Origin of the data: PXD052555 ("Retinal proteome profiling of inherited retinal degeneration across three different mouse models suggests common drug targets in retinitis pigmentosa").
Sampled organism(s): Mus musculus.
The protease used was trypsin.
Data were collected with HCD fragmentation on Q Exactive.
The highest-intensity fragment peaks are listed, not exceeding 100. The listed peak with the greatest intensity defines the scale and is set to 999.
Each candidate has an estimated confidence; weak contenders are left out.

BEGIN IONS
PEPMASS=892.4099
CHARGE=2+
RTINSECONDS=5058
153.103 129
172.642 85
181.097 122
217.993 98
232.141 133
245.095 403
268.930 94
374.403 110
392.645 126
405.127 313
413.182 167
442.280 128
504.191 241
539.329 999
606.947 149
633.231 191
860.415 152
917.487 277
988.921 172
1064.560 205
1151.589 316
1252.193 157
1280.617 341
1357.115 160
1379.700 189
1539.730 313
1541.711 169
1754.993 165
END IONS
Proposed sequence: PM[Oxidation]C[Carbamidomethyl]VESFSQYPPLGR [75%]; P[Oxidation]MC[Carbamidomethyl]VESFSQYPPLGR [25%]
Species: Mus musculus | Measured neutral mass: 1782.805 Da
Peaks accounted for, taking the likeliest candidate: 181.097: b2-CH4SO, 232.141: y2, 245.095: b2, 405.127: b3, 442.280: y4, 504.191: b4, 539.329: y5, 633.231: b5, 860.415: precursor-CH4SO++, 917.487: y8, 1064.560: y9, 1151.589: y10, 1280.617: y11, 1379.700: y12, 1539.730: y13